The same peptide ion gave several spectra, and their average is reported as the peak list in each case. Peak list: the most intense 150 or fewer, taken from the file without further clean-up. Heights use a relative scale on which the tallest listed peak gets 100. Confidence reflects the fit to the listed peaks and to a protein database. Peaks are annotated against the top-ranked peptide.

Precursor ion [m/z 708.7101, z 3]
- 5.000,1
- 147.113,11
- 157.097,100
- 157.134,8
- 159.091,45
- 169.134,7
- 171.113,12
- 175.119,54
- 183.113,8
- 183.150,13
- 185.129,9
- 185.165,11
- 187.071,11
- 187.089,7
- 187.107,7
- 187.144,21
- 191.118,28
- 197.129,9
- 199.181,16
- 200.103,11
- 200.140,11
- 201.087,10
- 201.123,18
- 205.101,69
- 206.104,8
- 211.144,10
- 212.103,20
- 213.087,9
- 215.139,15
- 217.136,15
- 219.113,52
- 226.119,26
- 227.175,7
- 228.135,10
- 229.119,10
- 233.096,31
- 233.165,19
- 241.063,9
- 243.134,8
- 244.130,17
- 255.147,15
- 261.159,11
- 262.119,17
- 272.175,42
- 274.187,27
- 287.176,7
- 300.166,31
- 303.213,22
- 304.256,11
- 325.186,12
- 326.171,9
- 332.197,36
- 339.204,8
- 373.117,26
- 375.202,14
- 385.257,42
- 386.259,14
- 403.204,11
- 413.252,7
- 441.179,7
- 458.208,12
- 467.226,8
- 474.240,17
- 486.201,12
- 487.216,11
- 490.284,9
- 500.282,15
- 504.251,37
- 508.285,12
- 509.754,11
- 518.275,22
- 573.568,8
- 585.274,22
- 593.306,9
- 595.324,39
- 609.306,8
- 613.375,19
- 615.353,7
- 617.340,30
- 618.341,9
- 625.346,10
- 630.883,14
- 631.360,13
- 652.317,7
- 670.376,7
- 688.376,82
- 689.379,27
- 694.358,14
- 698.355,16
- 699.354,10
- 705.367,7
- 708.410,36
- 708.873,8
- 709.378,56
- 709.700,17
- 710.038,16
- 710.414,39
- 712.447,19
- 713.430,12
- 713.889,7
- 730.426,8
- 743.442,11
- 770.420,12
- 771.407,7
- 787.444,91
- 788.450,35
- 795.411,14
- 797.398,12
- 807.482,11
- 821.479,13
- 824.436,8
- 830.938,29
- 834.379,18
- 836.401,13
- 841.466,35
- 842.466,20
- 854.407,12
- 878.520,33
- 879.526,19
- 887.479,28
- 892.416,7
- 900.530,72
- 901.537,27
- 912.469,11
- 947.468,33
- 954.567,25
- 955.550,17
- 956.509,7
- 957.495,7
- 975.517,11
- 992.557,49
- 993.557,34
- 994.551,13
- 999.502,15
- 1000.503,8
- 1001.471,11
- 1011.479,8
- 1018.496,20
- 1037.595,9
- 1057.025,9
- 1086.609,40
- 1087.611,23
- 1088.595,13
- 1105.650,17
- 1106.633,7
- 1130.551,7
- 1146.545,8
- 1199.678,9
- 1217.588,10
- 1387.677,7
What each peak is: 175.119 [y1 +R], 303.213 [y2 +K], 595.324 [y4 +YE], 821.479 [y6 +LI], 878.520 [y7 +G], 992.557 [y8 +N], 1105.650 [y9 +L], 670.376 [y11^2 +SF], 713.889 [y12^2 +S], 770.420 [y13^2 +L], 373.117 [b3 +C[Carbamidomethyl]PD], 486.201 [b4 +I], 585.274 [b5 +V], 698.355 [b6 +L], 975.517 [b17^2], 1088.595 [y9-NH3], 705.367 [y12-NH3^2], 854.407 [b8-H2O], 1001.471 [b9-H2O], 458.208 [a4], 699.354 [b6 isotope], 879.526 [y7 isotope], 993.557 [y8 isotope], 994.551 [y8 2nd isotope]
Rank 1: C[Carbamidomethyl]PDIVLSSFLNGLIYEKR
Confidence in the match: very high
Chemical formula: C96H154N24O28S; Explained intensity: 17%; Bond coverage: 12 of 17; From protein: Uncharacterized protein YehS (yehS, P33355); Position in protein: 52-69; Organism: Escherichia coli; Residues the ladder does not order: C1-D3, S8-F9, Y15-E16

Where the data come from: Sample: Escherichia coli. Fragment ions were generated by HCD.